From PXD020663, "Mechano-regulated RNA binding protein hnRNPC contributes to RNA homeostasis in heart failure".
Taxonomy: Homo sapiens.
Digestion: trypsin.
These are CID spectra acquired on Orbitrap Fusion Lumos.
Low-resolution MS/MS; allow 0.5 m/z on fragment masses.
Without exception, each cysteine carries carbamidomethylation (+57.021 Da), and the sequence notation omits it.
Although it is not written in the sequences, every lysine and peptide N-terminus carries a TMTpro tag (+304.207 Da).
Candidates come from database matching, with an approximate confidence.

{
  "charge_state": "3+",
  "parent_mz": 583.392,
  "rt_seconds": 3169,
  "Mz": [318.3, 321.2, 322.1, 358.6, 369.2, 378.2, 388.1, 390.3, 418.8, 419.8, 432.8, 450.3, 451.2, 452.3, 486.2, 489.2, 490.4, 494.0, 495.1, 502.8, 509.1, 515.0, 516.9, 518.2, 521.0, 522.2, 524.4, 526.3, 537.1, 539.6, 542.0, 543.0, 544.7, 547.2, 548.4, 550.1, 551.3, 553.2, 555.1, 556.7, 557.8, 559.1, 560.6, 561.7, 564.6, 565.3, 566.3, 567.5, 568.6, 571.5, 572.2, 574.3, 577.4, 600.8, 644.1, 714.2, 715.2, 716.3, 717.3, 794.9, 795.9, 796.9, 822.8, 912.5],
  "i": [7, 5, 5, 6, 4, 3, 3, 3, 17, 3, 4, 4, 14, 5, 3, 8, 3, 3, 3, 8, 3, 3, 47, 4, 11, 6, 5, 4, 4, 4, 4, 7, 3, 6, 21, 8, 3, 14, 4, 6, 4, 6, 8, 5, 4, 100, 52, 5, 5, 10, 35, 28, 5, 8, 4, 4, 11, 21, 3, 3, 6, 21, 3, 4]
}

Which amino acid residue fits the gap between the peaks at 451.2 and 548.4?
The gap amounts to 97.2; the matching residue is proline (P) at residue mass 97.1.

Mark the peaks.
  565.3 b5(2+)
  516.9 b4(2+)
  716.3 y4
  548.4 y2
  418.8 b2(2+)
  451.2 y1
  600.8 b6(2+)
  452.3 y1 M+1
  912.5 y6
  717.3 y4 M+1

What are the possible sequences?
KVPVPAPK, fairly high or KVPVPPAK, very low
The fragments do not clearly separate these candidates.

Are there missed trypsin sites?
Yes, 1; the enzyme did not cut after K1.